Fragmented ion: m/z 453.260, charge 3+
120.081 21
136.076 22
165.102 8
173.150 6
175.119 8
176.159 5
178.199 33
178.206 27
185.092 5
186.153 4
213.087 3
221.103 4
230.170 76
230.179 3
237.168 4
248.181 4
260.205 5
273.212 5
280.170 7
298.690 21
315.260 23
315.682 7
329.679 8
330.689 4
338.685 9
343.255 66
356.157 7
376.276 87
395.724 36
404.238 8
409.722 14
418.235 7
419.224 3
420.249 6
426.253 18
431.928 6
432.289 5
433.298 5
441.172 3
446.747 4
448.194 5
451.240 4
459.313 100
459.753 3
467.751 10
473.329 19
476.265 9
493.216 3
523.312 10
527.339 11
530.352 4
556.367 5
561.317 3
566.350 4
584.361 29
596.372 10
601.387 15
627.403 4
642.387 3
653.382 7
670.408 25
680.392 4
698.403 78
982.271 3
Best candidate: (tmt)-LPSGNHM(ox)K(tmt) (confident)
PTMs: a TMT 6/10/11-plex tag on the N-terminus, oxidation on M7 and a TMT 6/10/11-plex tag on K8
Elemental formula: C53[13C]8H102N14[15N]2O16S
Calculated monoisotopic mass: 1356.7590 Da
Explained intensity: 61%
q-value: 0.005
Source protein: Cell surface glycoprotein MUC18 (Mcam, Q8R2Y2)
Measured neutral mass: 1356.758 Da
Order taken from the database: P2-S3
Marked peaks:
230.17,tag ion
298.69,y3-CH4SO^2
315.26,a1
330.69,y3^2
343.26,b1
356.16,internal PSGN
376.28,y1
409.72,b6-NH3^2
418.24,b6^2
431.93,prec-CH4SO^3
459.31,y2-CH4SO
493.22,internal PSGNH
523.31,y2
527.34,b3
556.37,a4
566.35,b4-H2O
584.36,b4
596.37,y3-CH4SO
670.41,a5
680.39,b5-H2O
698.40,b5

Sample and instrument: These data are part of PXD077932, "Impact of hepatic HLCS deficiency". The sample is from Mus musculus. Sample details: run type: fraction series; material: liver; genotype: Hlcs floxed; time: 24 h fasted; tmt mix: eGFP-injected control and iCre-injected Hlcs liver knockout; fraction: 8. Peptides were generated by digestion with trypsin. For these measurements the instrument was Orbitrap Fusion Lumos and fragmentation was done by HCD.